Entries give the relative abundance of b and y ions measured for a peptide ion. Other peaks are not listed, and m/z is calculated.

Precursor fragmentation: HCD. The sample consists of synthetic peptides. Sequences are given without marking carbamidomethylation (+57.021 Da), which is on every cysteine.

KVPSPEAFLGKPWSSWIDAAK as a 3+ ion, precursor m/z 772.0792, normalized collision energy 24
147.113	4	y1+
218.150	2	y2+
228.171	17	b2+
289.187	4	y3+
355.198	1	b7++
404.214	1	y4+
412.255	1	b4+
577.832	2	b11++
580.790	8	y10++
644.838	1	y11++
673.349	2	y12++
709.388	1	b7+
729.891	1	y13++
790.409	1	y7+
838.943	1	y15++
856.456	1	b8+
877.441	2	y8+
951.991	11	y17++
969.540	3	b9+
1013.525	3	b18++
1026.562	2	b10+
1044.033	100	y19++
1049.044	1	b19++
1063.521	1	y9+
1084.562	1	b20++
1093.568	7	y20++
1154.657	3	b11+
1160.573	12	y10+
1288.668	1	y11+
1345.690	1	y12+

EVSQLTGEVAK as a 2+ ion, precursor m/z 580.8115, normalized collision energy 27
147.113	6	y1+
218.150	11	y2+
229.118	23	b2+
316.150	3	b3+
317.218	6	y3+
423.240	3	y8++
444.209	4	b4+
446.261	3	y4+
466.756	12	y9++
503.282	40	y5+
557.293	5	b5+
604.330	88	y6+
715.362	2	b7+
717.414	84	y7+
845.473	18	y8+
932.505	100	y9+
1031.573	2	y10+

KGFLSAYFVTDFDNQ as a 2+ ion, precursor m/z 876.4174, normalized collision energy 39
147.076	100	y1+
186.124	8	b2+
261.119	41	y2+
333.192	26	b3+
376.146	7	y3+
446.276	39	b4+
523.215	5	y4+
533.308	20	b5+
557.800	4	b10++
604.345	47	b6+
767.409	83	b7+
914.477	82	b8+
1013.545	28	b9+
1114.593	6	b10+
1229.620	17	b11+
1491.715	3	b13+

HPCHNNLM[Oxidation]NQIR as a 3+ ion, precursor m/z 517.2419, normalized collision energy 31
175.119	23	y1+
235.119	16	b2+
266.608	12	b4++
288.203	11	y2+
323.629	40	b5++
339.174	3	y5++
380.651	100	b6++
395.150	9	b3+
395.716	3	y6++
416.262	13	y3+
437.193	22	b7++
510.711	6	b8++
530.305	67	y4+
532.208	18	b4+
567.732	3	b9++
578.288	16	y9++
646.251	6	b5+
658.303	14	y10++
677.340	53	y5+
688.303	5	b11++
706.830	42	y11++
760.294	9	b6+
790.424	19	y6+
873.378	2	b7+
904.467	12	y7+
1018.510	8	y8+
1155.569	4	y9+

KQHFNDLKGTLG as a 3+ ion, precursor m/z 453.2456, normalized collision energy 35
189.123	54	y2+
197.614	9	b3++
257.161	16	b2+
271.148	11	b4++
290.171	2	y3+
328.169	21	b5++
347.193	2	y4+
385.683	47	b6++
394.220	100	b3+
442.225	13	b7++
475.287	36	y5+
506.272	12	b8++
534.783	24	b9++
541.288	15	b4+
551.288	11	y10++
585.307	32	b10++
588.372	16	y6+
655.331	6	b5+
703.398	15	y7+
770.358	19	b6+
817.441	10	y8+
883.442	29	b7+
964.510	3	y9+

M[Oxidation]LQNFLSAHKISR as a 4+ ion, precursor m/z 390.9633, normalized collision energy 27
175.119	9	y1+
261.127	4	b2+
262.151	3	y2+
266.824	2	y7+++
320.698	37	y5++
353.542	1	y9+++
356.217	11	y6++
375.235	16	y3+
389.185	9	b3+
399.733	100	y7++
456.275	42	y8++
503.228	17	b4+
503.330	23	y4+
529.809	5	y9++
640.389	8	y5+
650.297	13	b5+
711.426	1	y6+
798.458	2	y7+

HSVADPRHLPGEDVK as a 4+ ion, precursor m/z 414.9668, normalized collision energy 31
147.113	40	y1+
225.098	49	b2+
246.181	66	y2+
322.666	41	y6++
324.167	13	b3+
361.208	6	y3+
379.208	2	y7++
382.196	3	b7++
383.212	15	y10+++
395.204	7	b4+
450.725	12	b8++
471.229	2	b13+++
490.251	3	y4+
507.267	6	y14+++
507.267	6	b9++
510.231	100	b5+
547.272	25	y5+
574.315	5	y10++
644.325	65	y6+
763.385	2	b7+

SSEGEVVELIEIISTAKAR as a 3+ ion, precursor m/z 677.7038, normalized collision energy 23
175.071	25	b2+
175.119	1	y1+
246.156	1	y2+
304.114	9	b3+
361.135	5	b4+
373.730	1	y7++
374.251	1	y3+
430.272	1	y8++
445.288	1	y4+
490.178	13	b5+
494.793	2	y9++
546.336	1	y5+
551.335	6	y10++
589.246	11	b6+
607.877	7	y11++
633.368	4	y6+
672.398	54	y12++
688.315	3	b7+
721.932	73	y13++
746.452	3	y7+
771.467	68	y14++
817.357	1	b8+
835.988	21	y15++
859.536	1	y8+
864.499	100	y16++
929.020	65	y17++
930.441	1	b9+
972.536	3	y18++
988.579	3	y9+
1101.663	1	y10+

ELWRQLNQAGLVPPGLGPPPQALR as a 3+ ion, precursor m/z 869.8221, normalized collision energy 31
175.119	2	y1+
243.134	1	b2+
288.203	1	y2+
292.679	1	y5++
341.206	1	y6++
359.240	1	y3+
389.732	2	y7++
418.243	1	y8++
470.754	1	b7++
534.783	4	b8++
551.822	9	y11++
570.301	3	b9++
584.352	1	y5+
585.314	2	b4+
598.812	10	b10++
600.348	100	y12++
649.883	1	y13++
655.354	2	b11++
681.404	2	y6+
704.888	1	b12++
713.373	1	b5+
778.457	7	y7+
826.457	2	b6+
835.478	8	y8+
940.500	2	b7+
948.562	1	y9+
1005.584	3	y10+
1068.558	1	b8+
1102.637	7	y11+
1139.596	1	b9+
1196.617	6	b10+
1199.690	30	y12+
1298.758	1	y13+
1309.701	6	b11+
1408.770	19	b12+